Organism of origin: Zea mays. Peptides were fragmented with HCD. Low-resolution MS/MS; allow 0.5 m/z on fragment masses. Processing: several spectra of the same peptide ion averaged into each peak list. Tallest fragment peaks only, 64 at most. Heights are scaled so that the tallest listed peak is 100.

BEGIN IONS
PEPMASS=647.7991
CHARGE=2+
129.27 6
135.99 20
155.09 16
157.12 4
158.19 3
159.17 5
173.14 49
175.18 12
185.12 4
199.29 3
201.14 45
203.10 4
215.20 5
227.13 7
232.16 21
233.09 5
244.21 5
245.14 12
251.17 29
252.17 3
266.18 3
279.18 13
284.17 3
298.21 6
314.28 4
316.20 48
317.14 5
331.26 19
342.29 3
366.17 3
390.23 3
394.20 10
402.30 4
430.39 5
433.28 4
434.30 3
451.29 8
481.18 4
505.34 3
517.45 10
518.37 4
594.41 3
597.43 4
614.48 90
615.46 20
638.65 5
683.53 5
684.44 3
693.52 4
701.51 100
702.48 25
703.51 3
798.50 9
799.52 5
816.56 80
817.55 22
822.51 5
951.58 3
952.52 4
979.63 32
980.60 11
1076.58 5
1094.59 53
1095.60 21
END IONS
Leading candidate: AEDYDSPSVVGR
Confidence in the match: 99%
PTMs: none
Chemical formula: C54H83N15O22
Explained intensity: 79%
Bonds covered: 10 of 11
Residues the ladder does not order: A1-E2
Identified fragments: 135.99 imm Y, 157.12 y1-H2O, 173.14 a2, 175.18 y1, 201.14 b2, 215.20 y2-NH3, 232.16 y2, 298.21 b3-H2O, 314.28 y3-NH3, 316.20 b3, 331.26 y3, 430.39 y4, 451.29 a4, 517.45 y5, 518.37 y5 M+1, 594.41 b5, 597.43 y6-NH3, 614.48 y6, 615.46 y6 M+1, 683.53 y7-H2O, 701.51 y7, 702.48 y7 M+1, 798.50 y8-H2O, 816.56 y8, 817.55 y8 M+1, 979.63 y9, 980.60 y9 M+1, 1076.58 y10-H2O, 1094.59 y10, 1095.60 y10 M+1